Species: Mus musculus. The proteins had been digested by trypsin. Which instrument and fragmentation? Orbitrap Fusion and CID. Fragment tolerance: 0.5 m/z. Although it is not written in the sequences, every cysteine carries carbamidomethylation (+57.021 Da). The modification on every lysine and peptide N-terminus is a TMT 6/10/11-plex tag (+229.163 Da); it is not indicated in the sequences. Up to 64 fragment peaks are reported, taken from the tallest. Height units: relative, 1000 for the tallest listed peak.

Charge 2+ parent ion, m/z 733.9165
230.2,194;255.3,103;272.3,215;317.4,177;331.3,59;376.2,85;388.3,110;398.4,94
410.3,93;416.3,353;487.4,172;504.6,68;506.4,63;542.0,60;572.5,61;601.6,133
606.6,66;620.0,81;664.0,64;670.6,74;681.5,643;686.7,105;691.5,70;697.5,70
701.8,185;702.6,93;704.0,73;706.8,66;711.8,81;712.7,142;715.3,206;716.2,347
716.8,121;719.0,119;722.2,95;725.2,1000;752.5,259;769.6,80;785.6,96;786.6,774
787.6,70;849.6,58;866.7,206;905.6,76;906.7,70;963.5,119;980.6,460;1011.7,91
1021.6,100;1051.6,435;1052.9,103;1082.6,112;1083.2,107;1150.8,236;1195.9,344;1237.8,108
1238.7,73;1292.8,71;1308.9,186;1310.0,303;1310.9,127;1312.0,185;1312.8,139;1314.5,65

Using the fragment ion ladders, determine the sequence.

The neutral mass calculated from the precursor m/z 733.9165 and charge 2+ is 1465.818 Da.

y ions: C-terminus first, starting mass water plus a proton (19.018):
y2 272.3: +253.3 = possibly P + R (order not shown)
y? 681.5: +409.2 = a stretch that the mass alone does not identify
y? 752.5: +71.0 = A
y? 866.7: +114.2 = N
y? 980.6: +113.9 = N
y? 1051.6: +71.0 = A
y? 1150.8: +99.2 = V
Subtract the last y ion from the whole peptide (MH+): 316.0 = S with the terminal +229.16

b series read N-terminus first; origin at a proton (1.007):
b1 317.4: +316.4 = S with the terminal +229.16
b2 416.3: +98.9 = V
b3 487.4: +71.1 = A
b4 601.6: +114.2 = N
b6 786.6: +185.0 = possibly A + N, or G + Q (order not shown)
b8 1011.7: +225.1 = possibly P + Q (order not shown)
b9 1082.6: +70.9 = A
b10 1195.9: +113.3 = L/I
b11 1292.8: +96.9 = P
Step from the final b ion to the whole peptide (MH+ - H2O): 156.0 = R

What the steps support is SVANNA(225.1 Da)ALPR; they leave the rest open. Read L as L or I.

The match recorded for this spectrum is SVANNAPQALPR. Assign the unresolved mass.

PQ weighs 225.111, for the gap of 225.1.
Peptide mass: 1465.820 Da (calculated).

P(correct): 0.99
Interpreted peaks: 255.3 is y2-NH3; 272.3 is y2; 317.4 is b1; 388.3 is a2; 398.4 is b2-H2O; 416.3 is b2; 487.4 is b3; 601.6 is b4; 681.5 is y6; 697.5 is b5-H2O; 725.2 is parent-H2O 2+; 752.5 is y7; 769.6 is b6-NH3; 786.6 is b6; 787.6 is b6 M+1; 849.6 is y8-NH3; 866.7 is y8; 980.6 is y9; 1011.7 is b8; 1051.6 is y10; 1082.6 is b9; 1150.8 is y11; 1195.9 is b10; 1292.8 is b11